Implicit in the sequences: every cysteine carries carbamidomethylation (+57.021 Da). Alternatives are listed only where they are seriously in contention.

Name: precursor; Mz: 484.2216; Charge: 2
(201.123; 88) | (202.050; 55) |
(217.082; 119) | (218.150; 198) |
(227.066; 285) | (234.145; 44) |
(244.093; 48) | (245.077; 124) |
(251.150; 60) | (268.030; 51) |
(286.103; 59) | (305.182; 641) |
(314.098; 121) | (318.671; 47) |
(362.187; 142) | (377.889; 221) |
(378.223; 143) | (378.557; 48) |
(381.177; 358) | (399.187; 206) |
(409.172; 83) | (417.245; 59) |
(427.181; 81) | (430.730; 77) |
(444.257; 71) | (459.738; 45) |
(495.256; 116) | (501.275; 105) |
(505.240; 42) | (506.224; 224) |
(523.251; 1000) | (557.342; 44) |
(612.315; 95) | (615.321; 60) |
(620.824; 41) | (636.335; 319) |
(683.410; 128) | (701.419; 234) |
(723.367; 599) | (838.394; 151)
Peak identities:
y2 +AK 218.15
y3 +S 305.18
y4 +W(diox) 523.25
y5 +L 636.34
y5++ 318.67
y6 +S 723.37
y6++ 362.19
y7 +D 838.39
b2 +ED 245.08
y2-NH3 201.12
y4-H2O 505.24
y4-NH3 506.22
b2-H2O 227.07
b3-H2O 314.10
b4-H2O 427.18
a2 217.08
Suggested sequence: EDSLW(diox)SAK
Assignment confidence: fairly high
Mods: dioxidation on W5 | Chemical formula: C41H62N10O17 | Intensity explained: 63% | Backbone bonds with an ion: 6 of 7 | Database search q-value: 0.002 | Source protein: Nibrin (NBN, O60934) | Protein positions: 628-635 | Protein's organism: Homo sapiens | Measured neutral mass: 966.429 Da

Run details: Sample organism: Homo sapiens. The sample: material: purified recombinant MRN complex with ATM and DNA; strain: Expi293F (expression host); treatment: BS3 crosslinking with 80 bp dsDNA, ATP and ATM; extract: in-gel trypsin digest. Proteolysis: trypsin. Mass spectrometer: Orbitrap Exploris 480. Charge deconvolution was applied to those fragments whose charge was readable.